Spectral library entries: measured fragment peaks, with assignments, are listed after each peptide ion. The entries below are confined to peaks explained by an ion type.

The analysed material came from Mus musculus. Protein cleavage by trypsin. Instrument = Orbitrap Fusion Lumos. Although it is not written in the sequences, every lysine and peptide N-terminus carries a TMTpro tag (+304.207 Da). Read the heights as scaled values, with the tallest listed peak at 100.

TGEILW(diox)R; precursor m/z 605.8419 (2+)
[376.161]=100 [y2-NH3] | [592.325]=68 [b3] | [175.118]=66 [y1] | [705.409]=66 [b4] | [619.355]=38 [y4] |
[818.493]=28 [b5] | [305.214]=26 [intact tag] | [805.420]=17 [y6] | [406.262]=15 [b1] | [677.414]=12 [a4] |
[489.245]=12 [y3-NH3] | [158.092]=10 [y1-NH3] | [300.155]=9 [int(GEI)] | [506.271]=8 [y3] | [393.187]=7 [y2] |
[564.331]=7 [a3] | [112.087]=7 [immonium R-NH3] | [687.396]=4 [b4-H2O] | [463.284]=4 [b2] | [445.244]=4 [int(ILW(diox))] |
[790.495]=4 [a5]
Confidence in the match: probable, 90%